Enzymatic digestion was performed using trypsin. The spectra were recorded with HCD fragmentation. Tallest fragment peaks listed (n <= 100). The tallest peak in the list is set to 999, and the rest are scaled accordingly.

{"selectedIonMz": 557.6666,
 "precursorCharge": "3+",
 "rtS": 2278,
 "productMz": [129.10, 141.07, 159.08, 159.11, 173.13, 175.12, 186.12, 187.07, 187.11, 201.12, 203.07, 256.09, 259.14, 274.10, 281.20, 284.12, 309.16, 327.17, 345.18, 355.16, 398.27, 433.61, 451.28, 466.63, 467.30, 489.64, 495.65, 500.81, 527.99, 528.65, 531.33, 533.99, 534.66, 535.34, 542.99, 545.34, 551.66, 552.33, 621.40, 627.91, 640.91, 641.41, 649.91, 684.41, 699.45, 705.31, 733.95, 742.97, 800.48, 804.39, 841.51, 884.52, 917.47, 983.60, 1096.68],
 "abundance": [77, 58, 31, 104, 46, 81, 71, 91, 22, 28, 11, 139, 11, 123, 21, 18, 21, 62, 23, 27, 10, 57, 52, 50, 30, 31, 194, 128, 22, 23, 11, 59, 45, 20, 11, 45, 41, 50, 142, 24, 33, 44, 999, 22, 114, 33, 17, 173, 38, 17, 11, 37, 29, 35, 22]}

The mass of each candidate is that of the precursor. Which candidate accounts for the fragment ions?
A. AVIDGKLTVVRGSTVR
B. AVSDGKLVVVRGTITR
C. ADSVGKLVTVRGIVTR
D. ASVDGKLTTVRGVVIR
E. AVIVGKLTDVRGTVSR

Best fit: C

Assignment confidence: near certain
Assignments: 159.08 = a2, 159.11 = internal SV-CO, 173.13 = internal VT-CO, 175.12 = y1, 186.12 = internal GK, 187.07 = b2, 187.11 = internal SV, 201.12 = internal VT, 203.07 = internal DS, 256.09 = b3-H2O, 259.14 = y2-NH3, 274.10 = b3, 355.16 = b4-H2O, 398.27 = internal VGKL, 451.28 = y8^2, 466.63 = y13^3, 495.65 = y14^3, 500.81 = y9^2, 533.99 = y15^3, 545.34 = y5, 551.66 = precursor-H2O^3, 621.40 = y11^2, 640.91 = y12-H2O^2, 641.41 = y12-NH3^2, 649.91 = y12^2, 684.41 = y6-NH3, 699.45 = y13^2, 733.95 = y14-H2O^2, 742.97 = y14^2, 800.48 = y15^2, 884.52 = y8-NH3, 983.60 = y9-NH3, 1096.68 = y10-NH3